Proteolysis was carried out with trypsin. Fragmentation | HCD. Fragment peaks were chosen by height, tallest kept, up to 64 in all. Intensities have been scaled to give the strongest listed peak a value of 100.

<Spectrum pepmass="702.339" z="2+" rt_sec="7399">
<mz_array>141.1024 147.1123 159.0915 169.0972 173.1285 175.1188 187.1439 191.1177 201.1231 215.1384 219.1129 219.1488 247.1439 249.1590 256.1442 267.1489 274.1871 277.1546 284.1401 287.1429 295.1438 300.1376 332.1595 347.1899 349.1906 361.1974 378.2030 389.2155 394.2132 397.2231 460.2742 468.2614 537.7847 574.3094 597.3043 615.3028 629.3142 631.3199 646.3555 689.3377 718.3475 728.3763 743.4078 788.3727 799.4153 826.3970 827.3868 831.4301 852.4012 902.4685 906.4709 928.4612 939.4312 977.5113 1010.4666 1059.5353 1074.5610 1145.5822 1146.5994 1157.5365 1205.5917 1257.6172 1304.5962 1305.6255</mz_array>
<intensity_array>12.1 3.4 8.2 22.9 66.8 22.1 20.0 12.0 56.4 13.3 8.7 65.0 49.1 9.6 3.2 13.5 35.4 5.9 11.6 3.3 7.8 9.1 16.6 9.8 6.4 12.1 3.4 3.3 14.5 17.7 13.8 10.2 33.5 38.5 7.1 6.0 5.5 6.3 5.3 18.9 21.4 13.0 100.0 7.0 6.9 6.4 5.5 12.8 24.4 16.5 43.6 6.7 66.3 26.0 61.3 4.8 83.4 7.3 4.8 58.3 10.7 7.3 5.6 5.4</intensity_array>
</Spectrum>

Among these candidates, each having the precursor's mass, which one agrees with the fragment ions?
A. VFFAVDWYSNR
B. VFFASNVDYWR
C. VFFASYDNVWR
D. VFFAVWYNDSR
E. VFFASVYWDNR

C
Counting the matched b and y ions gives 7 for A, 9 for B, 11 for C, 7 for D and 8 for E.

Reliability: 99%
What each peak is: 939.4312 -> y7; 219.1488 -> a2; 1010.4666 -> y8; 1157.5365 -> y9; 247.1439 -> b2; 574.3094 -> y4; 852.4012 -> y6; 175.1188 -> y1; 689.3377 -> y5; 394.2132 -> b3; 361.1974 -> y2; 159.0915 -> immonium W; 1304.5962 -> y10